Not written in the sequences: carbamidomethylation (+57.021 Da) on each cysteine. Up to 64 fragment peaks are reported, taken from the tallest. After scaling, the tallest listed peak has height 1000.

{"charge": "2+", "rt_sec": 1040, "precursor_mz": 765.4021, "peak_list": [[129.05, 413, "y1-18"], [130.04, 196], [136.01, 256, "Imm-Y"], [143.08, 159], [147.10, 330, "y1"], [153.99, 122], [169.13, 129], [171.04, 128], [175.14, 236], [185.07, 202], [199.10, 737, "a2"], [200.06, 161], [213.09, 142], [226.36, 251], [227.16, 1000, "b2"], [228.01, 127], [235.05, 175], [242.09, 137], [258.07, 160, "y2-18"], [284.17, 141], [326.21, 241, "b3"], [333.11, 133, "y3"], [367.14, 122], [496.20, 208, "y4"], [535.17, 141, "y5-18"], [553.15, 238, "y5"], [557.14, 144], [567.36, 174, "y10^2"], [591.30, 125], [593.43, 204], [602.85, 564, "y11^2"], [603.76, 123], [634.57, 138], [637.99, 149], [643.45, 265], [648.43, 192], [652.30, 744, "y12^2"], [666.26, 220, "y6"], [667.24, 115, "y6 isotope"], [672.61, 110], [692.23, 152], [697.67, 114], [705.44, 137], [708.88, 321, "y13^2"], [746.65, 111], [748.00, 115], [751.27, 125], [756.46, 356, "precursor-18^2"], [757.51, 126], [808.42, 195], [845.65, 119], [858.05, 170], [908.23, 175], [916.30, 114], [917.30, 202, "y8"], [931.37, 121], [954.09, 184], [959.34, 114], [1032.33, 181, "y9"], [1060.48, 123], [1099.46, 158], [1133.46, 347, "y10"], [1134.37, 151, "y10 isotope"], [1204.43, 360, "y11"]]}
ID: ILVATDNHLGYGEK
Confidence: very high
Formula: C68H108N18O22; Error: +0.7 ppm; Bond coverage: 11 of 13; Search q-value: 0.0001; Protein match: Double-strand break repair protein (mre11, Q9XYZ4); Residues: 17-30; Protein's organism: Drosophila melanogaster; Neutral mass: 1528.790 Da; Stretches of unproven order: N7-H8, G12-E13

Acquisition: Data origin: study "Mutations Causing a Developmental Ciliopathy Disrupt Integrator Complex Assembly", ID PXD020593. The study's record names Drosophila melanogaster and Homo sapiens. Conditions of this sample: strain: S2. Proteolysis was carried out with trypsin. The mass spectrometer used for acquisition was Orbitrap Fusion. Fragment tolerance: 0.5 m/z.